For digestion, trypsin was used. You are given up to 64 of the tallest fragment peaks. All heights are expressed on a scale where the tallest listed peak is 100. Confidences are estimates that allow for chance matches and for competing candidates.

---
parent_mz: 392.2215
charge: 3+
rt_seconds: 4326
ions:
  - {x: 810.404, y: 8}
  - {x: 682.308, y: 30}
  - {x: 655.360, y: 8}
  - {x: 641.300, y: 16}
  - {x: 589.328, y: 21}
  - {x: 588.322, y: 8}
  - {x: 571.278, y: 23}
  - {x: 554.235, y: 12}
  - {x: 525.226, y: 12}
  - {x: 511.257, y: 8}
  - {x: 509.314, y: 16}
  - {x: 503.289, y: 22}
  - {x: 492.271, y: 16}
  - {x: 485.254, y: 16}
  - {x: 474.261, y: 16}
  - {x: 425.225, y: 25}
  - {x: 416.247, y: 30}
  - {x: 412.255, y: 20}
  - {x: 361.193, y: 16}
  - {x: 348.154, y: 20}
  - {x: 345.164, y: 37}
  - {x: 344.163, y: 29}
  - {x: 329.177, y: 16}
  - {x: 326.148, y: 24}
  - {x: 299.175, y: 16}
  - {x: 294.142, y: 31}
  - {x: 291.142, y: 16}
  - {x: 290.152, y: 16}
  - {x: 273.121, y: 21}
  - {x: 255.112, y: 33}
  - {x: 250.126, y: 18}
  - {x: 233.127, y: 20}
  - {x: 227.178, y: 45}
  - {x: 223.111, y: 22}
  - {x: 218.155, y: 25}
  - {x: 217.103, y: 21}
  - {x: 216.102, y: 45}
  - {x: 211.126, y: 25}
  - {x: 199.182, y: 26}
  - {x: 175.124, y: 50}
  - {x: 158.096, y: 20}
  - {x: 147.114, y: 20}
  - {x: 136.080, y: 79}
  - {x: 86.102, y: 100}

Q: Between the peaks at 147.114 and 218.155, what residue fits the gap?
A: It works out to 71.041, which fits alanine (A) (residue mass 71.037).

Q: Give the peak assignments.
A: 147.114: y1 +K | 218.155: y2 +A | 503.289: y5 +SPT | 227.178: b2 +IL | 412.255: b4 +AN | 509.314: b5 +P | 655.360: b6-NH3 | 199.182: a2 | 136.080: Imm-Y

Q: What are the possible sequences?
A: ILANPYSPTAK [98%]

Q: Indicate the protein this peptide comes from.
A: Outer membrane protein HopI (BCM300_01094, A0A238GWC4, Helicobacter pylori), residues 477 to 487 (other genes whose proteins hold it: 29).

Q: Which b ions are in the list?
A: b2, b4 and b5.